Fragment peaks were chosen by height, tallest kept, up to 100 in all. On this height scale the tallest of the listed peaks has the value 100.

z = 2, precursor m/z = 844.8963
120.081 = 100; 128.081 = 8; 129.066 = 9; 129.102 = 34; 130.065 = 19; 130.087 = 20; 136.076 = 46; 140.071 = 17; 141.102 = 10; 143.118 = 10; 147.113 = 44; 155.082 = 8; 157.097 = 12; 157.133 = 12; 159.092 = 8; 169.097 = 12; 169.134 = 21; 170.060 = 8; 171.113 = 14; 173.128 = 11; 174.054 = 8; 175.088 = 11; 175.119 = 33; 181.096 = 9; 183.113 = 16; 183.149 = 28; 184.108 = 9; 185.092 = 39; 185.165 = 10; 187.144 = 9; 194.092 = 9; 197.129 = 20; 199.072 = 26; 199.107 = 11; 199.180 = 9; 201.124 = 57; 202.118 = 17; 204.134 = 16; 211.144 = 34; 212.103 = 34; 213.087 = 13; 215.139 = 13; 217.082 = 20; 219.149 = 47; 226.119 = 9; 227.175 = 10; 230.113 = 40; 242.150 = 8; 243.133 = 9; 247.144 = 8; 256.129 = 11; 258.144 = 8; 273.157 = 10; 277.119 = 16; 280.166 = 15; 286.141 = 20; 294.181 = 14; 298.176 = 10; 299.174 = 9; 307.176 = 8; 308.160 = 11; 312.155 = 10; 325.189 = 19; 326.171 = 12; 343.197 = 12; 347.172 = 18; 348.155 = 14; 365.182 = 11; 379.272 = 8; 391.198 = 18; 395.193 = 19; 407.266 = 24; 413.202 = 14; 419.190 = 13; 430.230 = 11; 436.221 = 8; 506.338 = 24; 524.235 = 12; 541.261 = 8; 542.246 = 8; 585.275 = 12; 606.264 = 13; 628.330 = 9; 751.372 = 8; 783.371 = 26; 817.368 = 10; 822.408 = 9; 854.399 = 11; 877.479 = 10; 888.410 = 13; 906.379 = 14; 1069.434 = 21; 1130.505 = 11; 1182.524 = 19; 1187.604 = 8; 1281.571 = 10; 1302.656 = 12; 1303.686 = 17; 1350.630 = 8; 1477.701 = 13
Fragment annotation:
mz,ion
120.081,immonium F
129.102,y1-H2O
130.087,y1-NH3
136.076,immonium Y
147.113,y1
159.092,immonium W
202.118,a2
212.103,b2-H2O
213.087,b2-NH3
230.113,b2
256.129,int(PTG)
325.189,b3-H2O
326.171,b3-NH3
343.197,b3
347.172,y2-H2O
348.155,y2-NH3
365.182,y2
413.202,b4-NH3
419.190,y7-NH3 2+
430.230,b4
541.261,b5-H2O
542.246,b5-NH3
585.275,y4
783.371,y6
817.368,b7-H2O
854.399,y7
888.410,b8-H2O
1130.505,y9
Proposed sequence: QTLSEFEAPTGYW[Dioxidation]K
Match confidence: strong, 90%
Modifications: dioxidation on W13
Monoisotopic mass: 1687.7730 Da
Mass error: +3.0 ppm
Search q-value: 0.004
From protein: Cytochrome c oxidase subunit 4 (cox-4, Q9U329)
Location: 95-108
Species: Caenorhabditis elegans
Measured neutral mass: 1687.778 Da
Stretches of unproven order: Q1-T2, F6-E7, P9-T10, G11-Y12

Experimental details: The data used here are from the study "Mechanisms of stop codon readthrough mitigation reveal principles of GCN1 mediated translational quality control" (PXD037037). Organisms in this study: Caenorhabditis elegans and Homo sapiens. The peptides come from proteins digested with trypsin. Fragmentation by HCD; spectra measured on Q Exactive HF.